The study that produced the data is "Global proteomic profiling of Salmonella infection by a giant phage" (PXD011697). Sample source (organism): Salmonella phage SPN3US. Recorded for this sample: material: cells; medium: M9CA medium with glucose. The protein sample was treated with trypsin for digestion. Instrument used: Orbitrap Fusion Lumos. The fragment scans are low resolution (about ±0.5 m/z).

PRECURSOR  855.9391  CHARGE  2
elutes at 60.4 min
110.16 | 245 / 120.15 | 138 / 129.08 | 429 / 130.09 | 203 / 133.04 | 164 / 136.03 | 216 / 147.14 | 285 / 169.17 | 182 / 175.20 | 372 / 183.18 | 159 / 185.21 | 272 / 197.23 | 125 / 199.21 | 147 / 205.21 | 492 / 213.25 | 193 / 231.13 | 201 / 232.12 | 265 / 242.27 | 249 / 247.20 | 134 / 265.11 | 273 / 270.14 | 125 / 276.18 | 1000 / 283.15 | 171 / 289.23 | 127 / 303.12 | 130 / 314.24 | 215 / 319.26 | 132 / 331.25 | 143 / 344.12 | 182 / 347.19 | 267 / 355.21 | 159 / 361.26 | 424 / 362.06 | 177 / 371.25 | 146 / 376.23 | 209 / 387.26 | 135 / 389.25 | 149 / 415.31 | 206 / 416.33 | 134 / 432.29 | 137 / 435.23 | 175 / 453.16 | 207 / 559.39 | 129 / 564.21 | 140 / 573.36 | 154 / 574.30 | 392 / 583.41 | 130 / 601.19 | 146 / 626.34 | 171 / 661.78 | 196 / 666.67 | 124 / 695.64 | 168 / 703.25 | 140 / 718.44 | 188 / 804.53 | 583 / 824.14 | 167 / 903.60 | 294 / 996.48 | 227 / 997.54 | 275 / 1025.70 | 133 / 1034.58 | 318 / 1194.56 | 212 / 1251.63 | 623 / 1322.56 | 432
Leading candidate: FGAIAGC(cam)MVTEGTIKR, probability 0.99
Modifications: carbamidomethylation on C7; Calculated monoisotopic mass: 1709.8593 Da; Error: +2.5 ppm; Explained intensity: 43%; Observed mass: 1709.864 Da
Fragment matches:
  175.20 y1
  205.21 b2
  276.18 b3
  303.12 y2
  361.26 a4
  371.25 b4-H2O
  389.25 b4
  416.33 y3
  432.29 a5
  574.30 y5
  626.34 y11++
  661.78 y12++
  718.44 y13++
  804.53 y7
  903.60 y8
  1034.58 y9
  1194.56 b12 or y10
  1251.63 y11
  1322.56 y12